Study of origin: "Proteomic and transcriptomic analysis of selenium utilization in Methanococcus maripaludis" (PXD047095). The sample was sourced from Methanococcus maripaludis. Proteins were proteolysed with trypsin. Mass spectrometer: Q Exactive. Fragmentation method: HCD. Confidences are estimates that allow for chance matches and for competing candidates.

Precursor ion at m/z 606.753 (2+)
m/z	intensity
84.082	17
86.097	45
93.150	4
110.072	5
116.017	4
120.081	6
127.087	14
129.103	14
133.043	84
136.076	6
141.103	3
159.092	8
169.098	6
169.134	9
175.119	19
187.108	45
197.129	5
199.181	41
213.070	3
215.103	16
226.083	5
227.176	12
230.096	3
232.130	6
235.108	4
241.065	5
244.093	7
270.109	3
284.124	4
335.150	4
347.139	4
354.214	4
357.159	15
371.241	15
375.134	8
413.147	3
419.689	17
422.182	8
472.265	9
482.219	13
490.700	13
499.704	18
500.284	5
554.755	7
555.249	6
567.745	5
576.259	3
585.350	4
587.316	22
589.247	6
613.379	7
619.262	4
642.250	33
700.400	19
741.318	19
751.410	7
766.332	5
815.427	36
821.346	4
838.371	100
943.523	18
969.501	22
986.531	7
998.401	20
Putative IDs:
1. DVC[Carbamidomethyl]PVC[Carbamidomethyl]FC[Carbamidomethyl]R | 99%
Mods: carbamidomethylation on C3, carbamidomethylation on C6 and carbamidomethylation on C8 | From protein: F420-dependent formate dehydrogenase 1 subunit beta (fdhB1, Q6LXQ2) | Taxon: Methanococcus maripaludis | Measured neutral mass: 1211.491 Da | Order not shown by the fragments: D1-V2
Assigned peaks:
- 120.08: F immonium
- 133.04: C(cam) immonium
- 175.12: y1+
- 187.11: a2+
- 215.10: b2+
- 335.15: y2+
- 347.14: a3+
- 357.16: internal-VC[Carbamidomethyl]P
- 375.13: b3+
- 419.69: y6++
- 482.22: y3+
- 499.70: y7++
- 642.25: y4+
- 741.32: y5+
- 821.35: y6-NH3+
- 838.37: y6+
- 998.40: y7+